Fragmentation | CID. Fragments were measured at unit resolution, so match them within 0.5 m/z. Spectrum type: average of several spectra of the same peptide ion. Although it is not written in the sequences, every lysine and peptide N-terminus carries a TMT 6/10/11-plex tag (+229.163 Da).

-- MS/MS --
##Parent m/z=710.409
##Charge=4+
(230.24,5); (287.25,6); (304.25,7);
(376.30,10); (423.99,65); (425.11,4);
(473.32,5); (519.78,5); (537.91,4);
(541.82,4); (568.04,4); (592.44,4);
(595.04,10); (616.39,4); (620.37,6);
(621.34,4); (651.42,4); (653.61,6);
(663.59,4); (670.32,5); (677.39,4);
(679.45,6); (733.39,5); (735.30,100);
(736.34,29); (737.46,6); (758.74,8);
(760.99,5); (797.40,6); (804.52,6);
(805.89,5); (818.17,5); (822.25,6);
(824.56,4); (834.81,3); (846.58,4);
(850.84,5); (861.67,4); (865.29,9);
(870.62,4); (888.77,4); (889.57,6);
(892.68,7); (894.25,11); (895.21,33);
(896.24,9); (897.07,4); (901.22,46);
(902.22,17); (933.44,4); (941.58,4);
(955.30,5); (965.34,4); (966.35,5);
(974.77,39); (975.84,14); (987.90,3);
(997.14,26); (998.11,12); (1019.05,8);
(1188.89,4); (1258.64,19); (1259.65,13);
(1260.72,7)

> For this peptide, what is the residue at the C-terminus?
Lysine, written K.

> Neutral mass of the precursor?
2837.607 Da, obtained as 4 × (m/z − 1.00728).

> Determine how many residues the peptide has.
18 residues.

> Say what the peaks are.
376.30 y(1); 423.99 y(3)++; 473.32 b(2); 519.78 b(6)++; 595.04 y(6)++; 620.37 b(3); 733.39 y(2); 735.30 b(4); 736.34 b(4) M+1; 758.74 y(9)++; 846.58 y(3); 865.29 b(5)-NH3; 901.22 y(12)++; 997.14 b(15)++; 1188.89 y(6)

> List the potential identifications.
ENFDFRPGMITINLDLKK (firm)

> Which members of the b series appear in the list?
b2, b3, b4, b6 and b15.